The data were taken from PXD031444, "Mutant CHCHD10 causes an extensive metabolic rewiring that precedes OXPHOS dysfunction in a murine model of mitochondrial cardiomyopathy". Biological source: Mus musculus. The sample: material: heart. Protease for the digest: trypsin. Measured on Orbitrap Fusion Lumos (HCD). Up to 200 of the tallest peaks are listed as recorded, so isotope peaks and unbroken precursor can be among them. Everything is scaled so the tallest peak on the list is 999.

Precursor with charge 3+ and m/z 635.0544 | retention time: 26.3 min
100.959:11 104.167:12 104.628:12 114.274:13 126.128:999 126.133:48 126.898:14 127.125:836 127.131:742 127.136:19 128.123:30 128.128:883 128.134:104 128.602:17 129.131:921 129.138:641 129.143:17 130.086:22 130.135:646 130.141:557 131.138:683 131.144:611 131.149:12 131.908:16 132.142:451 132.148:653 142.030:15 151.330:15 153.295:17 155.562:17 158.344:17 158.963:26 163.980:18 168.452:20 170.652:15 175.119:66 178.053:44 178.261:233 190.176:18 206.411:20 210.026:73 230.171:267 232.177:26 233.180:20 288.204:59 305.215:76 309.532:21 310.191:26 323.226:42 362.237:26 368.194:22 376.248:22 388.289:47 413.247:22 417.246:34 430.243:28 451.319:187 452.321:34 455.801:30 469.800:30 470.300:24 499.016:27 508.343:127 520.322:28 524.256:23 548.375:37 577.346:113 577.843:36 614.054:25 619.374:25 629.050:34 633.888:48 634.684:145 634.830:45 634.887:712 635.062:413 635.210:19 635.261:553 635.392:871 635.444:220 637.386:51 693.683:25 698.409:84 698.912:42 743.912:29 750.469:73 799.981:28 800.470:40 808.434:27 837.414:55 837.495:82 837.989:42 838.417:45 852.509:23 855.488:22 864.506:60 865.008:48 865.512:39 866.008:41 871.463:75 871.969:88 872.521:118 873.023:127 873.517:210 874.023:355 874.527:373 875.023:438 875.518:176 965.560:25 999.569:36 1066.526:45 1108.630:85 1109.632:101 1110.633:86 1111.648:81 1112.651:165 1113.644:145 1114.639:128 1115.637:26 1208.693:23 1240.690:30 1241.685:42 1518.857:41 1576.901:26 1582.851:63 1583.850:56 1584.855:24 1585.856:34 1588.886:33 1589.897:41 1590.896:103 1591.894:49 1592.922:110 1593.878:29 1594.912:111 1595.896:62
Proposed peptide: (tmtpro)-GK(tmtpro)GSTNLEGK(tmtpro) (prob. 99%)
Mods: a TMTpro tag on the N-terminus, a TMTpro tag on K2 and a TMTpro tag on K10
Formula: C64[13C]21H146N16[15N]6O25
Calculated mass: 1902.1356 Da
Cleavages seen: 7 of 9
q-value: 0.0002
Source protein: Auxilin (Dnajc6, Q80TZ3)
Measured neutral mass: 1902.141 Da
Peak identities:
y1 +K(tmtpro): 451.319
y2 +G: 508.343
y3 +E: 637.386
y4 +L: 750.469
y5 +N: 864.506
y6 +T: 965.560
b1 +(tmtpro)-G: 362.237
b4(2+) +K(tmtpro)GS: 469.800
b5(2+) +T: 520.322
b6(2+) +N: 577.346
b8(2+) +LE: 698.409
y3-H2O: 619.374
y3-H2O(2+): 310.191
parent-H2O(3+): 629.050
whole tag: 305.215
reporter: 126.128
reporter: 126.133
reporter: 127.125
reporter: 127.131
reporter: 127.136
reporter: 128.123
reporter: 128.128
reporter: 128.134
reporter: 129.131
reporter: 129.138
reporter: 129.143
reporter: 130.135
reporter: 130.141
reporter: 131.138
reporter: 131.144
reporter: 131.149
reporter: 132.142
reporter: 132.148
y1+i: 452.321
b4(2+)+i: 470.300
b6(2+)+i: 577.843
b8(2+)+i: 698.912
y5+i: 865.512